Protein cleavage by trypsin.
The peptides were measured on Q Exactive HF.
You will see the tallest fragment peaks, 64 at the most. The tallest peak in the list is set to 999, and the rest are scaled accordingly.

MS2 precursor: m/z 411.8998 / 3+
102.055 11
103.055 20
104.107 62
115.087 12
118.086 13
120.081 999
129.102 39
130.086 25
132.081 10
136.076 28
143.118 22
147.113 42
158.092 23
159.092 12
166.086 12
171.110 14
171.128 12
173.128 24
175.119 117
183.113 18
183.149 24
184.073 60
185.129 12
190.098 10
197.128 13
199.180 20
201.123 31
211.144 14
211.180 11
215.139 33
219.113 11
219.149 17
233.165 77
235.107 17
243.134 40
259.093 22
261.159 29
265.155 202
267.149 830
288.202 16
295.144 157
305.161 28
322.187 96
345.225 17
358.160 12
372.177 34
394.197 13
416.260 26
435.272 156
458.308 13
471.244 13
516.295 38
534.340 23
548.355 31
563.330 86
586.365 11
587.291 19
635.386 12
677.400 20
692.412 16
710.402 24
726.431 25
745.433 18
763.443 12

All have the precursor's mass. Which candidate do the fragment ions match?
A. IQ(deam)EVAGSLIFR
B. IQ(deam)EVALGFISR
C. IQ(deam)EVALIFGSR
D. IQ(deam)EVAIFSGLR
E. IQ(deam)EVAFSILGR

Candidate A. Matches (b and y ions) = 10 for A, 6 for B, 6 for C, 8 for D and 8 for E.

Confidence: 98%
Assigned peaks: 175.119 [y(1)]; 322.187 [y(2)]; 435.272 [y(3)]; 548.355 [y(4)]; 635.386 [y(5)]; 692.412 [y(6)]; 763.443 [y(7)]; 243.134 [b(2)]; 372.177 [b(3)]; 471.244 [b(4)]; 158.092 [y(1)-NH3]; 305.161 [y(2)-NH3]; 745.433 [y(7)-H2O]; 215.139 [a(2)]; 173.128 [internal SL-CO]; 183.113 [internal SL-H2O]; 201.123 [internal SL]; 233.165 [internal IF-CO]; 259.093 [internal Q(deam)E]; 261.159 [internal IF]; 358.160 [internal Q(deam)EV]; 102.055 [imm E]; 120.081 [imm F]